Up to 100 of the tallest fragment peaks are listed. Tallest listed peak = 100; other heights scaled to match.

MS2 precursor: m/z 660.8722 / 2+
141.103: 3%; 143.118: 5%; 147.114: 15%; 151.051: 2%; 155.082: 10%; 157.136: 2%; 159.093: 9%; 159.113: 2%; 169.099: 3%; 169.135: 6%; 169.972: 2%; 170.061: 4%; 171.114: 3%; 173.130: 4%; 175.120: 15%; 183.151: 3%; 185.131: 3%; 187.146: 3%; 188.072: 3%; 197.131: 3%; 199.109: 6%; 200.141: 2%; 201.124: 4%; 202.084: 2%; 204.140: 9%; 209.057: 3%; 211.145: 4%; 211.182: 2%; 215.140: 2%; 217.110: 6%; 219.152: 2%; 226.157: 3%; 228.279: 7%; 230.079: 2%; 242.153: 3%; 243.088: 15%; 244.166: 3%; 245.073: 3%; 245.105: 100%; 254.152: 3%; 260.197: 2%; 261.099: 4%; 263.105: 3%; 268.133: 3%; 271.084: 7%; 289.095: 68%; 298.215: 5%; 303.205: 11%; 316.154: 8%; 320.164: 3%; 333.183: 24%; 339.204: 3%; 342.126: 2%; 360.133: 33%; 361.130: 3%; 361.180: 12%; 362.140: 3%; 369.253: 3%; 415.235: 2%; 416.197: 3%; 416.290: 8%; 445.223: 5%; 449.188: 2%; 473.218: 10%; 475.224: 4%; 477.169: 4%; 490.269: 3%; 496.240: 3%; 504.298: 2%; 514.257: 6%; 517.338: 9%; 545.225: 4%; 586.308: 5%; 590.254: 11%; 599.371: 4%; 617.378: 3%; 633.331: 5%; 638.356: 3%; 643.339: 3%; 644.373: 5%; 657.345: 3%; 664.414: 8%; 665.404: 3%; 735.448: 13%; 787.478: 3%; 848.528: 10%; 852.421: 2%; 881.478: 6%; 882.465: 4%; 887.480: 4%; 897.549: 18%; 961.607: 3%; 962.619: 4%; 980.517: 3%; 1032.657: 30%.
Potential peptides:
#1 EHALLAFTLGVK with a sodium ion in place of a proton (+21.982 Da) (unlocalised), probability 90%
Fragment assignments:
- y1, 147.11
- a2, 261.10
- b2-18, 271.08
- b2, 289.10
- internal ALL, 298.22
- y3, 303.21
- b6-18^2, 320.16
- b3-18, 342.13
- b3, 360.13
- internal ALLA, 369.25
- y4, 416.29
- a4, 445.22
- b4, 473.22
- y5, 517.34
- b5, 586.31
- b6, 657.35
- y6, 664.41
- y7, 735.45
- y8, 848.53
- y9, 961.61
- y10, 1032.66

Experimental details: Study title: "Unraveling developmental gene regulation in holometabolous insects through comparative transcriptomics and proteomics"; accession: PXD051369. Sampled organism(s): Bombyx mori. The sample: material: whole animal; time: egg, freshly laid (white); stage: egg. enzyme=trypsin. Mass spectrometer: Orbitrap Exploris 480. Fragmentation method: HCD.